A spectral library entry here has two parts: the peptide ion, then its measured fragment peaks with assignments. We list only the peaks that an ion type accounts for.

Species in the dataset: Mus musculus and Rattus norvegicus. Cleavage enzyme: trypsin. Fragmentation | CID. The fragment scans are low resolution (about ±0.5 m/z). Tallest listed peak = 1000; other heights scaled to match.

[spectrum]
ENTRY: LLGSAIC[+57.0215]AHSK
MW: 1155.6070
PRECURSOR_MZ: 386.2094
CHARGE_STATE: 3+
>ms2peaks
(199.10 108) <a2>
(456.67 94) <y9-H2O++>
(465.78 1000) <y9++>
(522.22 224) <y10++>
Conf.: 99%

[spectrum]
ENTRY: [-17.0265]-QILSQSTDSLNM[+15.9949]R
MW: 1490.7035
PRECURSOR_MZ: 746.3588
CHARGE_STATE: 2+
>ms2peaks
(322.14 77) <y2>
(338.14 268) <b3>
(407.32 80) <b4-H2O>
(425.27 177) <b4>
(436.22 549) <y3>
(525.38 99) <a5 or y9-H2O++>
(535.30 191) <b5-H2O>
(549.23 228) <y4>
(553.31 281) <b5>
(568.92 324) <y10-H2O++>
(577.74 630) <y10++>
(634.29 440) <y11++>
(636.32 573) <y5>
(640.32 280) <b6>
(751.38 128) <y6>
(838.31 134) <b8-H2O>
(852.39 488) <y7>
(856.42 75) <b8>
(921.39 211) <y8-H2O>
(939.43 1000) <y8>
(940.24 78) <y8 M+1>
(943.49 72) <b9>
(1038.52 213) <b10-H2O>
(1056.57 64) <b10>
(1067.55 134) <y9>
Conf.: 99%

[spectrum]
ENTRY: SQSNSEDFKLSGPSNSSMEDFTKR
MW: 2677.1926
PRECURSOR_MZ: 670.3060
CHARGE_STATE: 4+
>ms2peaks
(644.26 97) <y17+++>
(699.90 43) <y12++>
(725.77 39) <y19+++>
(728.46 65) <y13++>
(754.95 78) <y20+++>
(771.98 122) <y14++>
(792.95 135) <y21+++>
(795.51 33) <y6>
(815.97 114) <y22-H2O+++>
(821.96 1000) <y22+++>
(828.54 99) <y15++>
Conf.: 99%

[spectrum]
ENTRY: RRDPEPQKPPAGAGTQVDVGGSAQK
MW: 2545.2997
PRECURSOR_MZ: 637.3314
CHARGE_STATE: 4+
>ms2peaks
(214.68 114) <b3++>
(490.23 169) <y5>
(547.33 611) <y6>
(548.35 186) <y6 M+1>
(557.00 855) <y18+++>
(563.05 641) <b16+++>
(596.06 545) <b17+++>
(609.54 202) <y13++>
(646.38 351) <y7>
(701.01 326) <b13++>
(729.48 280) <b14++>
(761.35 1000) <y8>
(762.39 220) <y8 M+1>
(770.59 166) <y17++>
(834.79 119) <y18++ or b16-H2O++>
(843.94 452) <b16++>
(860.40 436) <y9>
(951.16 164) <b18++>
(1060.37 130) <y22++>
Conf.: 99%